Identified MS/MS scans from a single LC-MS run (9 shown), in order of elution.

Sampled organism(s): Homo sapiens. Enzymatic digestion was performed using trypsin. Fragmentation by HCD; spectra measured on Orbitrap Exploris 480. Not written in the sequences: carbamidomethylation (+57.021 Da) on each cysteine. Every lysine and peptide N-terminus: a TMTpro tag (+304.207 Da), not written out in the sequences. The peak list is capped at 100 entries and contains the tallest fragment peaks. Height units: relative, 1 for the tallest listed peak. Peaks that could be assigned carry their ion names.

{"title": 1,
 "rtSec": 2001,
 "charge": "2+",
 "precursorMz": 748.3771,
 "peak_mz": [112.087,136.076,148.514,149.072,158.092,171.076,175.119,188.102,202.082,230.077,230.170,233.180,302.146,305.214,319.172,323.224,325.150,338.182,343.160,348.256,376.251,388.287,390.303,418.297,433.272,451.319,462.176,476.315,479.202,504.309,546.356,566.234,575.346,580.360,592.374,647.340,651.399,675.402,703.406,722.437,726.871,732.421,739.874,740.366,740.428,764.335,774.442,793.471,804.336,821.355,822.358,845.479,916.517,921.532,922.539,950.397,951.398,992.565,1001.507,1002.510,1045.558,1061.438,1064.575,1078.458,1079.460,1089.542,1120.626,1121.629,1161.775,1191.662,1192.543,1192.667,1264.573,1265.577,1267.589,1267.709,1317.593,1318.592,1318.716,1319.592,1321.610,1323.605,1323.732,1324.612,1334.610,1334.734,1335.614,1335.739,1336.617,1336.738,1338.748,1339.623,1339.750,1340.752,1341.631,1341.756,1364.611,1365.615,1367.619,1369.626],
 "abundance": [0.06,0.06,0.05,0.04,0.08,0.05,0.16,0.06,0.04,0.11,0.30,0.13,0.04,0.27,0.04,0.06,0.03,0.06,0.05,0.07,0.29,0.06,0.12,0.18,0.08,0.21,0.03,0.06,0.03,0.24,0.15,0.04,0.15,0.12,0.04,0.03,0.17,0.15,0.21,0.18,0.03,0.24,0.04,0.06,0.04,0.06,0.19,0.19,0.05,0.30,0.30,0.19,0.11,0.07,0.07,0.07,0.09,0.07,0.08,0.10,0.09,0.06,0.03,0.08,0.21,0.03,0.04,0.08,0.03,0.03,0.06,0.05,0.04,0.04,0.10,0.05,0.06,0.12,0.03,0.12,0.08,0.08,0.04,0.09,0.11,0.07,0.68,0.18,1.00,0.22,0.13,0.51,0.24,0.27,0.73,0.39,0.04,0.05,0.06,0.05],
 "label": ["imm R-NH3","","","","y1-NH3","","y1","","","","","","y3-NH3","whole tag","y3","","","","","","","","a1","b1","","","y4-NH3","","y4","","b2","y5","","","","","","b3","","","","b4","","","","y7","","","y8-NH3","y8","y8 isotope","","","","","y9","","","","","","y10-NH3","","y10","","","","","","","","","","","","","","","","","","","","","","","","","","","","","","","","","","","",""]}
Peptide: LQEGPTSCSGR 90%
Elemental formula: C54[13C]7H103N17[15N]2O22S; Precursor mass error: -1.7 ppm; Observed mass: 1494.740 Da
Likely also present: AQAQAAAEK (2+, m/z 748.44): y1 = 451.319 | b2 = 504.309 | b3 = 575.346 | y2 = 580.360 | y3 = 651.399 | b4 = 703.406 | y4 = 722.437 | b5 = 774.442 | y5 = 793.471 | b6 = 845.479 | b7 = 916.517 | y6 = 921.532 | y7 = 992.565 | b8 = 1045.558 | y8 = 1120.626

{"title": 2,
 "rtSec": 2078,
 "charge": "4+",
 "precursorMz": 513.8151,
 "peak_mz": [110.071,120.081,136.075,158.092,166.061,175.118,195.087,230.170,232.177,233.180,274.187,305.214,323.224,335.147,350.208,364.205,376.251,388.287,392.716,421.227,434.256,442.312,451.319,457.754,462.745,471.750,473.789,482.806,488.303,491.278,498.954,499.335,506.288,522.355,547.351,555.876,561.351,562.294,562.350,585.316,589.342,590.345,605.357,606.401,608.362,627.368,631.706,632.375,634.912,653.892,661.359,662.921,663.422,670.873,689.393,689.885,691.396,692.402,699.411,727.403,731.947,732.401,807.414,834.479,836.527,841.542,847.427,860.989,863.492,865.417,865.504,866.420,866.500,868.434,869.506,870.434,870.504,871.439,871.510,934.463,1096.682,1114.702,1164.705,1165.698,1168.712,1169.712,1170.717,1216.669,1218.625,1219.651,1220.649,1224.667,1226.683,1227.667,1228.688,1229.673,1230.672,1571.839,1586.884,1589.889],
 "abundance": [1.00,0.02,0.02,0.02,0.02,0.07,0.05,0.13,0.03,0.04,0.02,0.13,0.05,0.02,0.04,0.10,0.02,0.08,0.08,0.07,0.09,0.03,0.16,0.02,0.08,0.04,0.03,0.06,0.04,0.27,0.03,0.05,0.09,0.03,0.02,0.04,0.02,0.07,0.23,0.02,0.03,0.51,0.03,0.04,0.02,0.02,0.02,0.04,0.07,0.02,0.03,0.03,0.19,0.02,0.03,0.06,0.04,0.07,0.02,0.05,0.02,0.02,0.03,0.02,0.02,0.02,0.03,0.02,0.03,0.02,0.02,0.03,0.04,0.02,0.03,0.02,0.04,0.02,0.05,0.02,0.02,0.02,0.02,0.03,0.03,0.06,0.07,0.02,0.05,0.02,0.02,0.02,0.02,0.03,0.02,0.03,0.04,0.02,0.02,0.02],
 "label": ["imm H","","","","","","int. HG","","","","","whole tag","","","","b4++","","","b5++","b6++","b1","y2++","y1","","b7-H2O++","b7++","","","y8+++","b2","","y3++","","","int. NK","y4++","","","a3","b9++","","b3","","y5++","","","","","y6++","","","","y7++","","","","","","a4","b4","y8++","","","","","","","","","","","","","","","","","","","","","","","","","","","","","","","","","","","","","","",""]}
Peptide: EGVHGGTLNKK 99%
Elemental formula: C72[13C]21H157N19[15N]6O25; Precursor mass error: +0.2 ppm; Observed mass: 2051.231 Da

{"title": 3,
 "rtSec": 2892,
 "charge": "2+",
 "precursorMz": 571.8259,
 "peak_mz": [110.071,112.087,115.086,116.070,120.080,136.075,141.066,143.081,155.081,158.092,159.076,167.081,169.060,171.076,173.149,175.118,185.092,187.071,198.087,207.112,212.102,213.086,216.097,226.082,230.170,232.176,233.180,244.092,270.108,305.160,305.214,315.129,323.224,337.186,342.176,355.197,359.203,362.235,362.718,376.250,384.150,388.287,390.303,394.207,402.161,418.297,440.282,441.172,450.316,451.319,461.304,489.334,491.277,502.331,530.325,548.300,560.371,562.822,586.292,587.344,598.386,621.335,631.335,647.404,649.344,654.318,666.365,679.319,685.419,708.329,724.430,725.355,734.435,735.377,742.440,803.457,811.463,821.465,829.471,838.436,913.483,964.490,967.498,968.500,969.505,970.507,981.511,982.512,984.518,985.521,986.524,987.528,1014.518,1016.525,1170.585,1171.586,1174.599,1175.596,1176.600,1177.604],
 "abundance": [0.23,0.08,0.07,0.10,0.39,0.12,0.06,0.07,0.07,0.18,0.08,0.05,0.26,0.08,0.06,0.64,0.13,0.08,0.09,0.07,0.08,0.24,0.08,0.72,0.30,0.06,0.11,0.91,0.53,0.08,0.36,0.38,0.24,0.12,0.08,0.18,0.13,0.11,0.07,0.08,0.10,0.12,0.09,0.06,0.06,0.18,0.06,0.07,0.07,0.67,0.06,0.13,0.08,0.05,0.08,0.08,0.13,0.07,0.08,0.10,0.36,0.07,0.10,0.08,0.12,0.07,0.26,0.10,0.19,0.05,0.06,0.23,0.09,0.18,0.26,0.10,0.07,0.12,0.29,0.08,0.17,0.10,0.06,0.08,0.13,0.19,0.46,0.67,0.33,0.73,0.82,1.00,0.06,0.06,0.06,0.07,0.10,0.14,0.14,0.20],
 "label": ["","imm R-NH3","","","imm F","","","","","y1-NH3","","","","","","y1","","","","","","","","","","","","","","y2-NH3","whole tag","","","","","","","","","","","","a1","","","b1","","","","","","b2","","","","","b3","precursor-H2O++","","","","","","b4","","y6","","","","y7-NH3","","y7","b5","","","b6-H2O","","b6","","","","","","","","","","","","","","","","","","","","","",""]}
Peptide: IAASSSFR 90%
Elemental formula: C44[13C]7H84N12[15N]2O15; Precursor mass error: -3.8 ppm; Observed mass: 1141.637 Da

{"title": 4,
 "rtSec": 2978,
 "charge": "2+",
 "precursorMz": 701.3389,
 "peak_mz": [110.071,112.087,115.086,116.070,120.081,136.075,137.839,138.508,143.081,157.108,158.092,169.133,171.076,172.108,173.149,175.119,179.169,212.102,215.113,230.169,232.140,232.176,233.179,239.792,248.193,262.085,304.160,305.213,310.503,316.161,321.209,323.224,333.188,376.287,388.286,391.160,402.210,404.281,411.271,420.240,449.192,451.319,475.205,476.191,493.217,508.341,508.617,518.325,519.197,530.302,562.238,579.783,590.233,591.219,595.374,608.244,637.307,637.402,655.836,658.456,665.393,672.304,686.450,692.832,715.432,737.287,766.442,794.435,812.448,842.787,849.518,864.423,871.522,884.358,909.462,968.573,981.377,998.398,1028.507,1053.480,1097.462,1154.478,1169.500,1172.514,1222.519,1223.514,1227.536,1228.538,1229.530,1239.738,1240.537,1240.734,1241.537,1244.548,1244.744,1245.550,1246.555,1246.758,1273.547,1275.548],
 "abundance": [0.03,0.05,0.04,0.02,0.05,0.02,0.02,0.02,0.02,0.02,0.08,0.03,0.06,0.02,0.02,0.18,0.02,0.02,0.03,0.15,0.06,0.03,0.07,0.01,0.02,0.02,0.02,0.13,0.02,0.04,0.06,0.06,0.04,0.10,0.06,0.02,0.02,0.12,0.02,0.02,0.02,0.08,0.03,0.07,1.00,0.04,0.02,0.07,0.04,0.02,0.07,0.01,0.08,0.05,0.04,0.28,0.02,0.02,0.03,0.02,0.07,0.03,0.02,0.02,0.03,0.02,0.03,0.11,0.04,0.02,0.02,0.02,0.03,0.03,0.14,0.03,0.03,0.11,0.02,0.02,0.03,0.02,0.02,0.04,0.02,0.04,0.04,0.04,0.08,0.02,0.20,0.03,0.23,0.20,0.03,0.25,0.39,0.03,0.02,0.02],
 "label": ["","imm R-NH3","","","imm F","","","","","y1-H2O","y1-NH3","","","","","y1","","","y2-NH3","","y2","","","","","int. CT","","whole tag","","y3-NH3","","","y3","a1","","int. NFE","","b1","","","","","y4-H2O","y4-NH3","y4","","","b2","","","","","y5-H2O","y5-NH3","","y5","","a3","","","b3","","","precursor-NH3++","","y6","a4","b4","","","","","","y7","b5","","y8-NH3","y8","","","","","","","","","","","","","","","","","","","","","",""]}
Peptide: VNFEDCTGR 99%
Elemental formula: C52[13C]7H93N15[15N]2O20S; Precursor mass error: -3.3 ppm; Observed mass: 1400.663 Da

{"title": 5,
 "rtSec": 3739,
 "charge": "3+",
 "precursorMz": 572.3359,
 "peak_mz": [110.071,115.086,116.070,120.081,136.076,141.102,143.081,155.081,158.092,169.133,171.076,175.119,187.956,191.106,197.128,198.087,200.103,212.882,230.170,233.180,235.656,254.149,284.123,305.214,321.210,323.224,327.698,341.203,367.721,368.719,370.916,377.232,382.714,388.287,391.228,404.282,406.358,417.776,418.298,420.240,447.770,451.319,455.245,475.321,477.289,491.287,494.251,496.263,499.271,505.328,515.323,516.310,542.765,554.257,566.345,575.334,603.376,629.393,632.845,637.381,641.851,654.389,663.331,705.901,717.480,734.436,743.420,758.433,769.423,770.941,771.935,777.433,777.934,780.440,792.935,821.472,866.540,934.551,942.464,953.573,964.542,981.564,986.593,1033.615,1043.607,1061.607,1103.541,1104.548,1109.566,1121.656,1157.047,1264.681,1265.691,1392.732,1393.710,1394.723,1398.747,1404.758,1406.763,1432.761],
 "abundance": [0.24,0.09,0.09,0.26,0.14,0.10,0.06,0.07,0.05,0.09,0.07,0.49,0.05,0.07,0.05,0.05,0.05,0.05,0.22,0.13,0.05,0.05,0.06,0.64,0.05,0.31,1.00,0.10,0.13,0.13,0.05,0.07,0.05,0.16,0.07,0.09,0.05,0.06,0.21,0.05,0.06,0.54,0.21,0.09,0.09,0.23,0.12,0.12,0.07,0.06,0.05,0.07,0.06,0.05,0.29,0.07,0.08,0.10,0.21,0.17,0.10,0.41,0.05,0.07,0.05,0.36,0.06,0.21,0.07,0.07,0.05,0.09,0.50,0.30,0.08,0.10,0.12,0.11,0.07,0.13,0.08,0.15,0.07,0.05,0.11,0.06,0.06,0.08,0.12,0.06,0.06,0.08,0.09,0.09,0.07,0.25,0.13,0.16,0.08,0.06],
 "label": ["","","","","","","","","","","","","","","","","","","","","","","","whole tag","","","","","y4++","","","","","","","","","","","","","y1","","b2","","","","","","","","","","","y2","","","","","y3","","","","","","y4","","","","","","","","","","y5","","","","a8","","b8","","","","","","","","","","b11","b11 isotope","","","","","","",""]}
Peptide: GLPAPGPSPADK 90%
Elemental formula: C65[13C]14H129N15[15N]4O22; Precursor mass error: -3.0 ppm; Observed mass: 1713.986 Da

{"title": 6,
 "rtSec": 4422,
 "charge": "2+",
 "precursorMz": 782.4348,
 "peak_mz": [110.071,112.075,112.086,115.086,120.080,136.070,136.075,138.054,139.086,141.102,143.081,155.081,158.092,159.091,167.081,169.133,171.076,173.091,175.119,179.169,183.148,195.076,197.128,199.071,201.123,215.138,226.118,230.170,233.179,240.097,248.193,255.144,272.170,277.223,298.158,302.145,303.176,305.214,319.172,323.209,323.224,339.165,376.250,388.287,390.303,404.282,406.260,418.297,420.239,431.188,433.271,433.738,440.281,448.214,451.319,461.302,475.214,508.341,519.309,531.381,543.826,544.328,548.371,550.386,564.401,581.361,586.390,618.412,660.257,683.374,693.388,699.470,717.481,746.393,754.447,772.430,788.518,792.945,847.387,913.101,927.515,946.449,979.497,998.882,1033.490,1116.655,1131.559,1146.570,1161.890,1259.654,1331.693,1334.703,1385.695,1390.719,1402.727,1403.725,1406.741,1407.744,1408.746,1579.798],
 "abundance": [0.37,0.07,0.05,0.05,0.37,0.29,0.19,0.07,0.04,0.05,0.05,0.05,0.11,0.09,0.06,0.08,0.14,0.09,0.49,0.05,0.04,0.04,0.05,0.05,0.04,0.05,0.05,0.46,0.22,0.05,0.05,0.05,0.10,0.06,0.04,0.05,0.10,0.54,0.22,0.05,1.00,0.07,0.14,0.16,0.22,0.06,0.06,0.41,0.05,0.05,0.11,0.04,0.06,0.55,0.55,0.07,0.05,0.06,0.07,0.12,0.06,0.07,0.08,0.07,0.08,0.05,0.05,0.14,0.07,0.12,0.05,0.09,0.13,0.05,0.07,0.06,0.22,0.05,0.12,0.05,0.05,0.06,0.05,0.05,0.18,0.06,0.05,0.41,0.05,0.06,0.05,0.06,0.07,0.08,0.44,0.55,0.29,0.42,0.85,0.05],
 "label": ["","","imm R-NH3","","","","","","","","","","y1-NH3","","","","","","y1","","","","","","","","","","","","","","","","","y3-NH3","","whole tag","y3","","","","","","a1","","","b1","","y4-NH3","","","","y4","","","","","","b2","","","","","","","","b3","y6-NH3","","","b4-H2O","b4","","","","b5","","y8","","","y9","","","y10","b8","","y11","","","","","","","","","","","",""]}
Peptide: ILSVAVNDEGSR 99%
Elemental formula: C60[13C]7H115N17[15N]2O23; Precursor mass error: -2.4 ppm; Observed mass: 1562.855 Da

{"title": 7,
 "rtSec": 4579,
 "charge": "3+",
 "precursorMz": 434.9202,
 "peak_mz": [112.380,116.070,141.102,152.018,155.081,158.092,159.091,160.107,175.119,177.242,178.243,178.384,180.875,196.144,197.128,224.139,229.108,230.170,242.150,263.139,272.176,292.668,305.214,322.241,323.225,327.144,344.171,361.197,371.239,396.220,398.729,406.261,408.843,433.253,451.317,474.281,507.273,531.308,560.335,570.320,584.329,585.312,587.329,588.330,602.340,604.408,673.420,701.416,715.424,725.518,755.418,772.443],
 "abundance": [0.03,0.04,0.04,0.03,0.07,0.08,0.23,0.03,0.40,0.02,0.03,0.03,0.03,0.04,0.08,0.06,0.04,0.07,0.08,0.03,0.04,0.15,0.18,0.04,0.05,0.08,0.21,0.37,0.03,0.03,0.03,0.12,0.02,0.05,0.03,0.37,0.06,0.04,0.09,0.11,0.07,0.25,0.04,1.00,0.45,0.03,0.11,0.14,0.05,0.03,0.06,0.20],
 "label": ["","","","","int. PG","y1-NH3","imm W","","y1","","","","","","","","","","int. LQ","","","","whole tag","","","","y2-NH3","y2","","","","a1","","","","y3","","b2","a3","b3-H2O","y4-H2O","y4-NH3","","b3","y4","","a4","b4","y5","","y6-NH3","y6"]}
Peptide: EPGLQIWR 99%
Elemental formula: C54[13C]7H96N14[15N]2O15; Precursor mass error: -2.2 ppm; Observed mass: 1301.739 Da

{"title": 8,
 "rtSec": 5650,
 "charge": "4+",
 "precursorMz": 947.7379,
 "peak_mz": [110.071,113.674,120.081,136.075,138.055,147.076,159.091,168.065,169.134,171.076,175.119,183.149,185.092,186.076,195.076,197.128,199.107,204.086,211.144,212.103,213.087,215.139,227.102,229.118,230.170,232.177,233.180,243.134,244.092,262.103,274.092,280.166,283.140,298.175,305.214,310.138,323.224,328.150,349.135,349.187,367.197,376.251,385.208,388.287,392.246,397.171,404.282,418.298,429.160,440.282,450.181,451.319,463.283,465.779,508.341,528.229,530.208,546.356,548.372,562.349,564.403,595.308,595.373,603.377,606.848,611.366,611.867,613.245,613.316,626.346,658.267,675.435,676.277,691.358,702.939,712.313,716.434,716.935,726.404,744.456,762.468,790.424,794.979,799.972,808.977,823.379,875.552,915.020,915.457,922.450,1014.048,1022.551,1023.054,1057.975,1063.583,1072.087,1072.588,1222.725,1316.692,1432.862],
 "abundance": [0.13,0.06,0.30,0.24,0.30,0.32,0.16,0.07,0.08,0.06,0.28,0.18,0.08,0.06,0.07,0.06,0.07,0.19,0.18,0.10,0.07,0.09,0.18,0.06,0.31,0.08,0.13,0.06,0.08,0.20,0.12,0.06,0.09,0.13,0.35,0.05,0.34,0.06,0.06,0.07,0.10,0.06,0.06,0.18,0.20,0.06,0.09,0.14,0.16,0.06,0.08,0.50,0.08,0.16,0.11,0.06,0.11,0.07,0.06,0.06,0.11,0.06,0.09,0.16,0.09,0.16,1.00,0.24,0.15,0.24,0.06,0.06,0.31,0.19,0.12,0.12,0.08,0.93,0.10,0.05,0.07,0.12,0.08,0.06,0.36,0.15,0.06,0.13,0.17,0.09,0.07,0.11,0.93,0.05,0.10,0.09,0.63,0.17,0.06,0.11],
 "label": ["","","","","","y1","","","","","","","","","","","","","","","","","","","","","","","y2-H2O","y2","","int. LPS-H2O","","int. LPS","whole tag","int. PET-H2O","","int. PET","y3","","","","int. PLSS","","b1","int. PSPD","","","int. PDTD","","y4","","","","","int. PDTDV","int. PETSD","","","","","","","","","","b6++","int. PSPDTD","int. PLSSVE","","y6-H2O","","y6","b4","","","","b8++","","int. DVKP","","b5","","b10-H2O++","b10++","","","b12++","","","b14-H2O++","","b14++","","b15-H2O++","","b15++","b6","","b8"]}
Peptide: SPSDVKPLPSPDTDVPLSSVEIENPETSDQ 90%
Elemental formula: C151[13C]14H265N35[15N]4O61; Precursor mass error: +1.1 ppm; Observed mass: 3786.922 Da

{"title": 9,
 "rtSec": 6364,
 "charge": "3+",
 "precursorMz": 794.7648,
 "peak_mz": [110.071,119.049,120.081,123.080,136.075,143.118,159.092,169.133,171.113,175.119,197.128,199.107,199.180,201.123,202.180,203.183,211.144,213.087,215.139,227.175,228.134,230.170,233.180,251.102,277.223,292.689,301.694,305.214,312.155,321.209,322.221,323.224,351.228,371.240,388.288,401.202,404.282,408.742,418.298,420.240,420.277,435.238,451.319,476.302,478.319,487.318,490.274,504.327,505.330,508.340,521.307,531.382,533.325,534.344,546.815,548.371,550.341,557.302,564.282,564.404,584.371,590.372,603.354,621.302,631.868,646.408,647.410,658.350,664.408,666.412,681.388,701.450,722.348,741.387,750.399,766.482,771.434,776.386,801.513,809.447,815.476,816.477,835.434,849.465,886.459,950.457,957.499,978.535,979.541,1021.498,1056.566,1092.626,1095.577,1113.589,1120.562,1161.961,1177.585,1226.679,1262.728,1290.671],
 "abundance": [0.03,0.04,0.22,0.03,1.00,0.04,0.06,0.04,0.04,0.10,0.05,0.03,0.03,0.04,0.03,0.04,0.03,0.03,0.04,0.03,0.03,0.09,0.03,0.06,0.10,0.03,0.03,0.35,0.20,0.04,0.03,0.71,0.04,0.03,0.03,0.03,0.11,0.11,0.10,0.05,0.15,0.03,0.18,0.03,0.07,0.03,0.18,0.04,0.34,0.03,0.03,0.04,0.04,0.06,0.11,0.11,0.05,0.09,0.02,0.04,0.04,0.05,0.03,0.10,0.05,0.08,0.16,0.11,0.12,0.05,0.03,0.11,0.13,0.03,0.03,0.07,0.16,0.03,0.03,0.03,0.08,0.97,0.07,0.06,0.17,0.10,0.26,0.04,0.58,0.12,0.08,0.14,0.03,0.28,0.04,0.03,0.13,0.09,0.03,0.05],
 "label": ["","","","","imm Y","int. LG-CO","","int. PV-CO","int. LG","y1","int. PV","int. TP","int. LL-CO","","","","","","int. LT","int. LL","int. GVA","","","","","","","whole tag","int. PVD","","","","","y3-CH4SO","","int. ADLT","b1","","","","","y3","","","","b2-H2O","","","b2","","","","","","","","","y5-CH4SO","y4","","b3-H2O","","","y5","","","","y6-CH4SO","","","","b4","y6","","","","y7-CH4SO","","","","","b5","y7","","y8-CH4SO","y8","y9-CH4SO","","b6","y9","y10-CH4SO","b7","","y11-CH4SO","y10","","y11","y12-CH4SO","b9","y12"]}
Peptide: VTPVDYLLGVADLTGELM[+15.9949]R 99%
Elemental formula: C100[13C]7H177N23[15N]2O33S; Precursor mass error: -4.7 ppm; Observed mass: 2381.273 Da